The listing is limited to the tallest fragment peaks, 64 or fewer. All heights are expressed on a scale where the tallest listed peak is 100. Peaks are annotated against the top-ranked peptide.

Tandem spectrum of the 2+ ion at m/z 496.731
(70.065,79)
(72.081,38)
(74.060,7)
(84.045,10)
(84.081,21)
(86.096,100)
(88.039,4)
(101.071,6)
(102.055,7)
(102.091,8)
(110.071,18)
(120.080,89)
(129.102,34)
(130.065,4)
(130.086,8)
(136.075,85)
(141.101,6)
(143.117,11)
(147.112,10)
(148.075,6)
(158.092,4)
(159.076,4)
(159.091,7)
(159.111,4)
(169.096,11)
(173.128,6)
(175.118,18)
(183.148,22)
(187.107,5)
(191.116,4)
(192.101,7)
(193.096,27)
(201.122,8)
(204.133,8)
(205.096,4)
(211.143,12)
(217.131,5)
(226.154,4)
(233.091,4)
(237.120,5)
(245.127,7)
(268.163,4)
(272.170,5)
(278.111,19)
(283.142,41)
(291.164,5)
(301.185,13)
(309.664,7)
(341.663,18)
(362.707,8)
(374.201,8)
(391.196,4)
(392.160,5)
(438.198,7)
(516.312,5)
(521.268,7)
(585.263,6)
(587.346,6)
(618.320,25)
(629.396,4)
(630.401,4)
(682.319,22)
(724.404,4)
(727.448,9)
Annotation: 70.065 (imm(P)), 84.081 (imm(K-NH3)), 120.080 (imm(F)), 129.102 (y1-H2O), 130.086 (y1-NH3), 136.075 (imm(Y)), 147.112 (y1), 187.107 (y2-NH3), 204.133 (y2), 283.142 (a2), 291.164 (y3), 309.664 (y6-CH4SO^2), 341.663 (y6^2), 374.201 (y4-CH4SO), 392.160 (int PFM[+15.9949]), 438.198 (y4), 521.268 (y5-CH4SO), 585.263 (y5), 618.320 (y6-CH4SO), 682.319 (y6)
What it could be:
* FYPFM[+15.9949]SGK | 0.99
Explained intensity: 51% | Bond coverage: 6 of 7 | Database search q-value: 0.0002

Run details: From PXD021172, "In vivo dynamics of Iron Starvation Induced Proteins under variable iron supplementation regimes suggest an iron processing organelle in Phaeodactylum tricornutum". Species sampled: Phaeodactylum tricornutum. The digestion used trypsin. MS/MS acquired on Q Exactive Plus.